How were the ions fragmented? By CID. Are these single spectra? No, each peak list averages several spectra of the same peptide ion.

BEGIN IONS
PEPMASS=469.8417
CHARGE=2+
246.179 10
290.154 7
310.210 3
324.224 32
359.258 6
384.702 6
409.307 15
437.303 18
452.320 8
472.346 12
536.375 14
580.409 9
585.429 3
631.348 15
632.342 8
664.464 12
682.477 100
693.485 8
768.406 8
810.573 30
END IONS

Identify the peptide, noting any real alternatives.
#1 KKPILIVK (almost certain)

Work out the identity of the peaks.
- y2, 246.18
- int(PIL), 324.22
- y3, 359.26
- int(PILI), 437.30
- int(KPIL), 452.32
- y4, 472.35
- int(PILIV), 536.38
- b5, 580.41
- y5, 585.43
- y6, 682.48
- b6, 693.49
- y7, 810.57

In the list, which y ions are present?
y2, y3, y4, y5, y6 and y7.

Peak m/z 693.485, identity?
Peak at m/z 693.485, assigned b6: the first 6 residues (KKPILI), charge 1+.